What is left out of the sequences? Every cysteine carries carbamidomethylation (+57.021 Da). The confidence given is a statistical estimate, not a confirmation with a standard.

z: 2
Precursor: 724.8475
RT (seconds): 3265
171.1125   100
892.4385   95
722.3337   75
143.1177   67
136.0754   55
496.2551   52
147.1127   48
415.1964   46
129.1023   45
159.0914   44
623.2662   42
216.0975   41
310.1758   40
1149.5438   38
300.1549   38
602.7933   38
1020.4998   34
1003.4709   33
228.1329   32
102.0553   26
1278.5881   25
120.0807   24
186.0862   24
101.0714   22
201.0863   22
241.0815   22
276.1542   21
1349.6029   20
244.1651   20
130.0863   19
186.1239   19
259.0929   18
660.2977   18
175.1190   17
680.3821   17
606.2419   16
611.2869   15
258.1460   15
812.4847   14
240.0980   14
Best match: VAEEQGIVW[Dioxidation]EEK (fairly high)
Molecular formula: C63H97N15O24; Share of listed intensity explained: 65%; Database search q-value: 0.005; Stretches of unproven order: V1-A2, G6-I7, W9-E10
Fragment annotation:
ion	m/z
y1	147.11
y2	276.15
y4	623.27
y5	722.33
y7	892.44
y8	1020.50
y9	1149.54
y10	1278.59
b2	171.11
b3	300.15
y1-H2O	129.10
y1-NH3	130.09
y2-H2O	258.15
y4-NH3	606.24
y8-NH3	1003.47
a2	143.12
int QG	186.09
int AE	201.09
int EE-H2O	241.08
int EE	259.09
immonium Q	101.07
immonium E	102.06
immonium W	159.09

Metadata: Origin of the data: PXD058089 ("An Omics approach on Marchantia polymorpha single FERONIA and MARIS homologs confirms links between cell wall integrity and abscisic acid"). The sample was sourced from Marchantia polymorpha. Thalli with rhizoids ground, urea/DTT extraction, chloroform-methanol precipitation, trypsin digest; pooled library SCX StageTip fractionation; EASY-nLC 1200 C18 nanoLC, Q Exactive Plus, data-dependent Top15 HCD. Experimental condition: run type: fraction series; material: thallus with rhizoids; pooled conditions: Tak-1, Tak-2, Mpfer-1, Mpmri-1; extract: strong cation exchange fractionation; fraction: SCX fraction 5. Digestion protease: trypsin. Fragmentation was carried out by HCD, with Q Exactive Plus as the instrument.